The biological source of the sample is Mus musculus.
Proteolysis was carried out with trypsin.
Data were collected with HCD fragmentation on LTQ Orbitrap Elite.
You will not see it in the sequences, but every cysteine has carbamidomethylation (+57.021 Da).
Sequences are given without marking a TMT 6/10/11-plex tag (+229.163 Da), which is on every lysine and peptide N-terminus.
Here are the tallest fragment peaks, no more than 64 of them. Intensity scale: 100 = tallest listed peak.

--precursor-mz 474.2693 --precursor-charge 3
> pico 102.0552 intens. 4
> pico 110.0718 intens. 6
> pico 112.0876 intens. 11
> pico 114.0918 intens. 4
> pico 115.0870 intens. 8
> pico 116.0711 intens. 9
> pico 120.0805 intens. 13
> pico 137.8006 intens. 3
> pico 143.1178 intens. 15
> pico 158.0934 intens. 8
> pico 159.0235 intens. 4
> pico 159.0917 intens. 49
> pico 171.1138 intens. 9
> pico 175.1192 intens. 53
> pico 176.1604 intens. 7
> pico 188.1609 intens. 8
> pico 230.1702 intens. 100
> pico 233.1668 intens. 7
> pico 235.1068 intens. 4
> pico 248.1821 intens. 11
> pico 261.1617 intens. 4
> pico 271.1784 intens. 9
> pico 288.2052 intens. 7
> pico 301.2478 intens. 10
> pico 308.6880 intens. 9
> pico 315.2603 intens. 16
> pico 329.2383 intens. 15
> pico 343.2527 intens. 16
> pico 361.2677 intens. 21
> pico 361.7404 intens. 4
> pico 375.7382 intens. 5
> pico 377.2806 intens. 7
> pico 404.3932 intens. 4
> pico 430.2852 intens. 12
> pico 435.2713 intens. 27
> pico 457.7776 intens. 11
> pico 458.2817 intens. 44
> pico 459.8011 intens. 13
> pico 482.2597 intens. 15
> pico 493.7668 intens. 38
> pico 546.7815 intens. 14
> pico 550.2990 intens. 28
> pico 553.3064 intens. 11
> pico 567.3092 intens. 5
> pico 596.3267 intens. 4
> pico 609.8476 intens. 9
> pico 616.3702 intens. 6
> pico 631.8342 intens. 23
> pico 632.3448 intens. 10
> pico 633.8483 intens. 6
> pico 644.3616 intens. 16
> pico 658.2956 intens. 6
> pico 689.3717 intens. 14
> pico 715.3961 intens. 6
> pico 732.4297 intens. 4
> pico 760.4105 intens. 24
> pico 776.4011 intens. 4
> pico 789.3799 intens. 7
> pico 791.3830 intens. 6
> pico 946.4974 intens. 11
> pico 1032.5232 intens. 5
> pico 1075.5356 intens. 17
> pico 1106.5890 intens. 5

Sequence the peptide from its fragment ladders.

With m/z 474.2693 and charge 3+, the precursor has a neutral mass of 1419.786 Da.

y series from the C-terminal end, starting value H2O + H+ (19.018):
y1 175.1192: +156.1014 = R
y2 288.2052: +113.0860 = L/I
y3 435.2713: +147.0661 = F
y4 550.2990: +115.0277 = D
Step from the final y ion to the whole peptide (MH+): 870.49 = an unresolved gap

b series (read from the N-terminus; start 1.007, a proton):
b1 329.2383: +328.2310 = V with the terminal +229.16
b2 458.2817: +129.0434 = E
b3 644.3616: +186.0799 = W
b4 715.3961: +71.0345 = A

The complement of y 550.2990 lies 156.11 from b 715.3961: R

The spectrum matches VEWARDFLR, whose calculated mass is 1419.783 Da. The ladders do not distinguish L from I.

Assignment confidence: 0.99
Peak identities: 175.1192 y(1), 288.2052 y(2), 435.2713 y(3), 550.2990 y(4), 482.2597 y(7)++, 546.7815 y(8)++, 329.2383 b(1), 458.2817 b(2), 644.3616 b(3), 715.3961 b(4), 493.7668 b(6)++, 158.0934 y(1)-NH3, 271.1784 y(2)-NH3, 689.3717 y(5)-NH3, 760.4105 y(6)-NH3, 946.4974 y(7)-NH3, 1075.5356 y(8)-NH3, 301.2478 a(1), 430.2852 a(2), 616.3702 a(3), 233.1668 int(FL-CO), 261.1617 int(FL), 102.0552 Imm-E, 112.0876 Imm-R-NH3, 120.0805 Imm-F, 159.0917 Imm-W, 230.1702 intact tag